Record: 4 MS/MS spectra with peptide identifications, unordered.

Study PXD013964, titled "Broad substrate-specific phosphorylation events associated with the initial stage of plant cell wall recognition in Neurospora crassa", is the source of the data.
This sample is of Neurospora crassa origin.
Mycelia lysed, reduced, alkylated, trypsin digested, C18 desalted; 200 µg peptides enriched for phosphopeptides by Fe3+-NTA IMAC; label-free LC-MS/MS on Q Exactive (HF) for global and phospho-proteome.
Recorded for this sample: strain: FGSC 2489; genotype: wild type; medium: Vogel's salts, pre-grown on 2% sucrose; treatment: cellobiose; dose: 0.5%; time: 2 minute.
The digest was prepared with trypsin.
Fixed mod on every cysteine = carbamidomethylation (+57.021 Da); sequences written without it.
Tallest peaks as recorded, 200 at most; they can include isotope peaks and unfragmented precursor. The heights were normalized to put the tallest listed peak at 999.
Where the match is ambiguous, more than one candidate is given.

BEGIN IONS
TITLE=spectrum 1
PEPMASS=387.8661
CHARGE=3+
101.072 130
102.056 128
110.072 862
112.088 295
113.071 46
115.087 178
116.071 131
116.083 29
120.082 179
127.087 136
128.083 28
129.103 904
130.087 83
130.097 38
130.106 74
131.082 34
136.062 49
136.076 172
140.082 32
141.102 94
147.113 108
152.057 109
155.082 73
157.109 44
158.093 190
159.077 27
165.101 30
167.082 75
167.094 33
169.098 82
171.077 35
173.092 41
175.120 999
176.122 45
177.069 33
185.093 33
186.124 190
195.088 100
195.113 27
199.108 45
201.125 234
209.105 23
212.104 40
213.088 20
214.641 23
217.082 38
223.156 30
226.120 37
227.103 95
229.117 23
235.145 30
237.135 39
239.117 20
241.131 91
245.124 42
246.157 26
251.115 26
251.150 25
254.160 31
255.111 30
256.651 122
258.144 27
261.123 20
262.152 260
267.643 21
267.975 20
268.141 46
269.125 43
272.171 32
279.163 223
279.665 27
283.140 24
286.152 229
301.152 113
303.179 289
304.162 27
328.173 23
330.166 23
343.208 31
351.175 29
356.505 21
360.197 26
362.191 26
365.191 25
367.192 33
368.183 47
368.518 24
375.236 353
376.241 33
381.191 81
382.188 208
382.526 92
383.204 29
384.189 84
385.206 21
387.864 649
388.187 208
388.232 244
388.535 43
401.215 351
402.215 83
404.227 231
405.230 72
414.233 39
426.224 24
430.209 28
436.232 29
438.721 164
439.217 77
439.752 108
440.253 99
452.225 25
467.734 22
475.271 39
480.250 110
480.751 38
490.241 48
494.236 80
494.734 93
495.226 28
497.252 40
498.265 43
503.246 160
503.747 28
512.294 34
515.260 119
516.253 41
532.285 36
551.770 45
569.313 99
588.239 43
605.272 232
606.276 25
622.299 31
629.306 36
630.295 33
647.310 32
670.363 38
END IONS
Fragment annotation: 175.120 [y1]; 304.162 [y2]; 401.215 [y3]; 279.163 [y4 2+]; 365.191 [y6 2+]; 438.721 [y7 2+]; 503.246 [y8 2+]; 286.152 [b2]; 490.241 [b4]; 605.272 [b5]; 381.191 [b6 2+]; 494.236 [b8 2+]; 157.109 [y1-H2O]; 158.093 [y1-NH3]; 383.204 [y3-H2O]; 384.189 [y3-NH3]; 430.209 [y7-NH3 2+]; 494.734 [y8-NH3 2+]; 268.141 [b2-H2O]; 269.125 [b2-NH3]; 588.239 [b5-NH3]; 382.188 [prec-NH3 3+]; 387.864 [prec 3+]; 102.056 [imm E]; 112.088 [imm R-NH3]; 120.082 [imm F]; 176.122 [y1 isotope]; 279.665 [y4 2+ isotope]; 382.526 [prec-NH3 3+ isotope]; 402.215 [y3 isotope]; 503.747 [y8 2+ isotope]; 606.276 [b5 isotope]
Rank 1: REFGDRPER [90%]
Monoisotopic mass: 1160.5687 Da; Precursor error: +6.7 ppm; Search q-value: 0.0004

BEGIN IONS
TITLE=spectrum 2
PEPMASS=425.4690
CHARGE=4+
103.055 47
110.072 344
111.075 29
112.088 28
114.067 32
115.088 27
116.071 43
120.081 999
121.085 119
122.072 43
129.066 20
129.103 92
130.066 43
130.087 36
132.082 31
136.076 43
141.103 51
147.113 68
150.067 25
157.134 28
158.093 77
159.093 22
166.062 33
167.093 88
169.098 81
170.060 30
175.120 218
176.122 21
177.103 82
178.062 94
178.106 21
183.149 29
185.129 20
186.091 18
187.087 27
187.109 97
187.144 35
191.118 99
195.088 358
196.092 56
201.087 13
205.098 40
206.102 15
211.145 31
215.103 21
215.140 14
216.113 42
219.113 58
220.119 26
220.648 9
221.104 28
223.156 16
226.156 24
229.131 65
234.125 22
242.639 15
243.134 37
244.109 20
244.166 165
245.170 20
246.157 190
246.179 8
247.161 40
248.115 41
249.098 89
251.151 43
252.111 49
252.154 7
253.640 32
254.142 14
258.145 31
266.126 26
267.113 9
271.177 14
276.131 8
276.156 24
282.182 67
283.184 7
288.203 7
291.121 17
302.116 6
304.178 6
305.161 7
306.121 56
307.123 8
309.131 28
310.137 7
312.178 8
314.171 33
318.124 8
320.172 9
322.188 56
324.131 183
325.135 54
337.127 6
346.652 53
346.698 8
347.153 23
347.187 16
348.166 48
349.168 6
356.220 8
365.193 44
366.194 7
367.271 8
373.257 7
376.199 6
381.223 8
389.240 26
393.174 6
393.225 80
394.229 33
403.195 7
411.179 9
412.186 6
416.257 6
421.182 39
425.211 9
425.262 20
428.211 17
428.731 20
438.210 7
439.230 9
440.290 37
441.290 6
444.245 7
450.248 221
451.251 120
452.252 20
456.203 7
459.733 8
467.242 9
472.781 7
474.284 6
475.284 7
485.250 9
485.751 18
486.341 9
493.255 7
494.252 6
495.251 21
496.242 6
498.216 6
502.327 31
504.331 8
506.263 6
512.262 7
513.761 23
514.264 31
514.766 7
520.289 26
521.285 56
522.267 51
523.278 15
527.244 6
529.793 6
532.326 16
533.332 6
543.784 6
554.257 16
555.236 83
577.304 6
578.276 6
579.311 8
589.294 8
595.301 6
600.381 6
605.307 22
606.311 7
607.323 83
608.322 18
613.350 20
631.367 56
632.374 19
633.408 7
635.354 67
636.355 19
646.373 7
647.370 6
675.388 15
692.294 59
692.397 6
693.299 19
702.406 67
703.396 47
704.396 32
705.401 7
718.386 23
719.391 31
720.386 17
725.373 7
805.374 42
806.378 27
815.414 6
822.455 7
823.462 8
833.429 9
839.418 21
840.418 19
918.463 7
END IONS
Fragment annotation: 175.120 [y1]; 498.216 [y3]; 555.236 [y4]; 692.294 [y5]; 346.652 [y5 2+]; 805.374 [y6]; 403.195 [y6 2+]; 918.463 [y7]; 459.733 [y7 2+]; 495.251 [y8 2+]; 543.784 [y9 2+]; 266.126 [b2]; 365.193 [b3]; 512.262 [b4]; 158.093 [y1-NH3]; 318.124 [y2-NH3]; 248.115 [b2-H2O]; 249.098 [b2-NH3]; 347.187 [b3-H2O]; 348.166 [b3-NH3]; 494.252 [b4-H2O]; 595.301 [b5-H2O]; 439.230 [b8-NH3 2+]; 282.182 [int PAI]; 485.250 [int HVFT]; 532.326 [int PAILH]; 110.072 [imm H]; 112.088 [imm R-NH3]; 120.081 [imm F]; 136.076 [imm Y]; 111.075 [imm H isotope]; 121.085 [imm F isotope]; 176.122 [y1 isotope]; 283.184 [int PAI isotope]; 347.153 [y5 2+ isotope]; 349.168 [b3-NH3 isotope]; 366.194 [b3 isotope]; 533.332 [int PAILH isotope]; 693.299 [y5 isotope]; 806.378 [y6 isotope]
Rank 1: QHVFTPAILHGYCR [99%]
Monoisotopic mass: 1697.8460 Da; Precursor error: +0.5 ppm; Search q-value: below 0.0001

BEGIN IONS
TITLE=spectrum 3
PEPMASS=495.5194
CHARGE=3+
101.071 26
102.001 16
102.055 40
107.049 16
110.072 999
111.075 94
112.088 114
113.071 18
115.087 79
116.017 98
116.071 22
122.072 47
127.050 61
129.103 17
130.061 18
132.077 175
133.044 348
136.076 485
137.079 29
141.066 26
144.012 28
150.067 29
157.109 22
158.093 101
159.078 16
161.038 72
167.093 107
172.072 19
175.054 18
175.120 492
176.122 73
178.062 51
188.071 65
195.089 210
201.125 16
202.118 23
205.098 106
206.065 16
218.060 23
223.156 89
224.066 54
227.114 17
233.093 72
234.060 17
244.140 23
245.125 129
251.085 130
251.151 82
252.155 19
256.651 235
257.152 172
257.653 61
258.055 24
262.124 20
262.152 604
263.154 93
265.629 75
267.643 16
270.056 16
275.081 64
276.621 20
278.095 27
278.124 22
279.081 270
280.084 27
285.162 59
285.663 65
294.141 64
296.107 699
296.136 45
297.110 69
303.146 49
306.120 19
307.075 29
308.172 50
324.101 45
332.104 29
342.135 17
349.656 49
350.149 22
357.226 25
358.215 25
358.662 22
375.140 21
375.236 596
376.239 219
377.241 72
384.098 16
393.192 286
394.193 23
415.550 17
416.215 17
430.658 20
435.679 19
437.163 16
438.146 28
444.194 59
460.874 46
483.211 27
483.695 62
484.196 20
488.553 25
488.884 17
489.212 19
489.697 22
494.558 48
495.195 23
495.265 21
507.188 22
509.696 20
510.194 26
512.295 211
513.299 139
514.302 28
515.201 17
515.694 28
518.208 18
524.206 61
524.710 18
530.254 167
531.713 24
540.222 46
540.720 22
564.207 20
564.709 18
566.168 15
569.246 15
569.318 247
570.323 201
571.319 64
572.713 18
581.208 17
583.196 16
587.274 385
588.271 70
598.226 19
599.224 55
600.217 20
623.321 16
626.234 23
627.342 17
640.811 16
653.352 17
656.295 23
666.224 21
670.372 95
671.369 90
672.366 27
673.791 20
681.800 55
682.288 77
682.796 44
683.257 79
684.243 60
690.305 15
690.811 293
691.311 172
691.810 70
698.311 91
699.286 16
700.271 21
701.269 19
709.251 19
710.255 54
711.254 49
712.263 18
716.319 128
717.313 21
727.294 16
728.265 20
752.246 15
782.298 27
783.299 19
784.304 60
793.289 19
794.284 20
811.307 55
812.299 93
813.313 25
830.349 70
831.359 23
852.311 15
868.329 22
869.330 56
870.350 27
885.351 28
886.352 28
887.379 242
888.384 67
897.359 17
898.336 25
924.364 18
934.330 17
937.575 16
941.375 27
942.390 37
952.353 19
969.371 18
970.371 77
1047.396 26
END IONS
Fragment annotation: 175.120 [y1]; 262.152 [y2]; 393.192 [y3]; 530.254 [y4]; 265.629 [y4 2+]; 587.274 [y5]; 294.141 [y5 2+]; 716.319 [y6]; 358.662 [y6 2+]; 830.349 [y7]; 887.379 [y8]; 444.194 [y8 2+]; 1047.396 [y9]; 524.206 [y9 2+]; 324.101 [b2]; 438.146 [b3]; 157.109 [y1-H2O]; 158.093 [y1-NH3]; 244.140 [y2-H2O]; 245.125 [y2-NH3]; 698.311 [y6-H2O]; 699.286 [y6-NH3]; 349.656 [y6-H2O 2+]; 350.149 [y6-NH3 2+]; 870.350 [y8-NH3]; 435.679 [y8-NH3 2+]; 515.201 [y9-H2O 2+]; 515.694 [y9-NH3 2+]; 572.713 [y10-NH3 2+]; 133.044 [a1]; 296.107 [a2]; 167.093 [int GH-CO]; 172.072 [int GN]; 195.089 [int GH]; 218.060 [int CG]; 275.081 [int NC]; 332.104 [int NCG]; 102.055 [imm E]; 110.072 [imm H]; 112.088 [imm R-NH3]; 136.076 [imm Y]; 111.075 [imm H isotope]; 137.079 [imm Y isotope]; 176.122 [y1 isotope]; 263.154 [y2 isotope]; 297.110 [a2 isotope]; 394.193 [y3 isotope]; 524.710 [y9 2+ isotope]; 831.359 [y7 isotope]; 888.384 [y8 isotope]
Rank 1: CYNCGNEGHMSR [99%]
Monoisotopic mass: 1483.5391 Da; Precursor error: -1.8 ppm; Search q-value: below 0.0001

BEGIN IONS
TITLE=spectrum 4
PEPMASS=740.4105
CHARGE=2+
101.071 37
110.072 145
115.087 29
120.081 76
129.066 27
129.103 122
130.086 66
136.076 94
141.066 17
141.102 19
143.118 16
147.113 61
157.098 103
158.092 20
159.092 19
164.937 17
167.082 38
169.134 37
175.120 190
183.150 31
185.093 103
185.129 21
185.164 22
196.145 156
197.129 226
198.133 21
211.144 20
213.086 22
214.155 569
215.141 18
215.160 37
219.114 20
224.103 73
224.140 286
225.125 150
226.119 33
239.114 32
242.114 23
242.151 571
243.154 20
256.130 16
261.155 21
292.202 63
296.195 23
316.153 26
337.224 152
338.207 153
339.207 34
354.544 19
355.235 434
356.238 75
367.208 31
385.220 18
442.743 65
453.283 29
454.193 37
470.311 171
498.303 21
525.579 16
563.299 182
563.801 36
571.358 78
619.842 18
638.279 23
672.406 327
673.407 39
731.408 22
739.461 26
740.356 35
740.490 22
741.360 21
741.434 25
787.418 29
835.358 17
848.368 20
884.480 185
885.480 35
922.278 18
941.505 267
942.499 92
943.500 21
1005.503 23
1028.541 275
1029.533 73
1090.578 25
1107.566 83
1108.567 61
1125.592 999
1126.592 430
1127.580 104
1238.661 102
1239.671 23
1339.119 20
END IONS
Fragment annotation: 175.120 [y1]; 470.311 [y4]; 571.358 [y5]; 672.406 [y6]; 884.480 [y8]; 442.743 [y8 2+]; 941.505 [y9]; 1028.541 [y10]; 1125.592 [y11]; 563.299 [y11 2+]; 1238.661 [y12]; 619.842 [y12 2+]; 242.151 [b2]; 355.235 [b3]; 1107.566 [b11]; 158.092 [y1-NH3]; 453.283 [y4-NH3]; 385.220 [y7-H2O 2+]; 224.140 [b2-H2O]; 225.125 [b2-NH3]; 337.224 [b3-H2O]; 338.207 [b3-NH3]; 101.071 [a1]; 214.155 [a2]; 731.408 [prec-H2O 2+]; 157.098 [int PS-CO]; 167.082 [int PS-H2O]; 169.134 [int PV-CO]; 183.150 [int LP-CO]; 185.093 [int PS]; 197.129 [int PV]; 211.144 [int LP]; 213.086 [int PD]; 224.103 [int PSG-H2O]; 242.114 [int PSG]; 296.195 [int PVV]; 454.193 [int PSGPD]; 198.133 [int PV isotope]; 215.160 [a2 isotope]; 243.154 [b2 isotope]; 339.207 [b3-NH3 isotope]; 356.238 [b3 isotope]; 563.801 [y11 2+ isotope]; 673.407 [y6 isotope]; 885.480 [y8 isotope]; 1108.567 [b11 isotope]; 1126.592 [y11 isotope]; 1239.671 [y12 isotope]
Rank 1: QLLPSGPDTTPVVR [99%]
Monoisotopic mass: 1478.8093 Da; Precursor error: -1.9 ppm; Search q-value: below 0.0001